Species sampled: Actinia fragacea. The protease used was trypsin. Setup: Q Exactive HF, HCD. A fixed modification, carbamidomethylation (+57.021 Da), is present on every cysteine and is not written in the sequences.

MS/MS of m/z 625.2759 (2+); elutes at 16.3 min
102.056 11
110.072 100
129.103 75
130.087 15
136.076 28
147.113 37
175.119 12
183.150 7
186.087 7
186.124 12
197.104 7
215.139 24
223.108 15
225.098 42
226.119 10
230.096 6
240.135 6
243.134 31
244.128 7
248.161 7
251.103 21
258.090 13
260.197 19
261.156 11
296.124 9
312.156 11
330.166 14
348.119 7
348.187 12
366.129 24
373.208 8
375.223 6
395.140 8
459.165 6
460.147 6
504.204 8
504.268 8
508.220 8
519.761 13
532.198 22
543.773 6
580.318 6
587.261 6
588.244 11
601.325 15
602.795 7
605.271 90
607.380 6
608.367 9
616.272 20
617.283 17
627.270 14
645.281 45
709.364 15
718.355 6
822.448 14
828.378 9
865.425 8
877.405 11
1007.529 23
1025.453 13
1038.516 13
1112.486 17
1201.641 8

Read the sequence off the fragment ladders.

The precursor, m/z 625.2759 with charge state 2+, has neutral mass 1248.537 Da.

The y ladder begins at 19.018 (water plus a proton) and is read from the C-terminus:
y1 147.113: +128.095 = K
y2 261.156: +114.043 = N
y3 348.187: +87.031 = S
y4 508.220: +160.033 = C(+57.02)
y5 605.271: +97.051 = P
y6 718.355: +113.084 = L/I
y7 865.425: +147.070 = F
y8 1025.453: +160.028 = C(+57.02)
y9 1112.486: +87.033 = S
The whole peptide (MH+) lies 137.06 above the last y ion, matching H

b ladder, read from the N-terminal end, beginning with a proton (1.007):
b2 225.098: +224.091 = a gap (could be H + S, in either order)
b4 532.198: +307.100 = a gap (could be C(+57.02) + F, in either order)
b5 645.281: +113.083 = L/I

The assignment is HSCFIPCSNK, and calculation gives its mass as 1248.538 Da. Note that the steps do not separate L from I.

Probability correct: 99%
Fragment matches:
110.07 imm(H)
129.10 y1-H2O
130.09 y1-NH3
147.11 y1
197.10 a2
225.10 b2
230.10 PC-CO internal
244.13 y2-NH3
258.09 PC internal
261.16 y2
348.19 y3
395.14 SCF internal
459.17 PCSN internal
504.20 a4
508.22 y4
532.20 b4
587.26 y5-H2O
588.24 y5-NH3
605.27 y5
616.27 parent-H2O^2
617.28 a5
627.27 b5-H2O
645.28 b5
718.36 y6
865.43 y7
1025.45 y8
1112.49 y9